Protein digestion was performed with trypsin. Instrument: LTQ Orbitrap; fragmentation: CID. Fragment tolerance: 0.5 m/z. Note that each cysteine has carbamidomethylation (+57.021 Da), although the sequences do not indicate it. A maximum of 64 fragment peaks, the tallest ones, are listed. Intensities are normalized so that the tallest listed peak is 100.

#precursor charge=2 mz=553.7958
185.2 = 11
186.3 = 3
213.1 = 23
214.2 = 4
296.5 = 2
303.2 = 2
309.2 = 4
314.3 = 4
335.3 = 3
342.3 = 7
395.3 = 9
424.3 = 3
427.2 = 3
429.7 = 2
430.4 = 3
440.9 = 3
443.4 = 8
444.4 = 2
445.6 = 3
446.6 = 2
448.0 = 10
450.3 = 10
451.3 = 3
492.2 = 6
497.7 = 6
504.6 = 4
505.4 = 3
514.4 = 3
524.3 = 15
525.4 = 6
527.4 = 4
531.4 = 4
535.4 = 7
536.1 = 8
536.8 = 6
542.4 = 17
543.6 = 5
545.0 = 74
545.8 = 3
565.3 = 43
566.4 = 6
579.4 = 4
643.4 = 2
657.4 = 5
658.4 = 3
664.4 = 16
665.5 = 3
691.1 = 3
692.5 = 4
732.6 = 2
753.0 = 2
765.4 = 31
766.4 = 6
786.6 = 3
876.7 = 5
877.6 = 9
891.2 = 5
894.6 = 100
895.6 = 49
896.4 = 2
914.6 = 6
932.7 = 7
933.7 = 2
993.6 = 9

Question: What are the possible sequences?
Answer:
1. IVETVDFQR: secure, 99%

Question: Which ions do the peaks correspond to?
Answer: 185.2 = a2, 213.1 = b2, 303.2 = y2, 314.3 = a3, 342.3 = b3, 443.4 = b4, 444.4 = b4 iso1, 448.0 = y7++, 450.3 = y3, 451.3 = y3 iso1, 514.4 = a5, 524.3 = b5-H2O, 525.4 = b5-H2O iso1, 542.4 = b5, 543.6 = b5 iso1, 545.0 = precursor-H2O++, 565.3 = y4, 566.4 = y4 iso1, 657.4 = b6, 664.4 = y5, 665.5 = y5 iso1, 765.4 = y6, 766.4 = y6 iso1, 786.6 = b7-H2O, 877.6 = y7-NH3, 894.6 = y7, 895.6 = y7 iso1, 914.6 = b8-H2O, 993.6 = y8

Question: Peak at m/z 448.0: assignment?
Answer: The ion at m/z 448.0 is y7++, corresponding to the last 7 residues (ETVDFQR), charge 2+.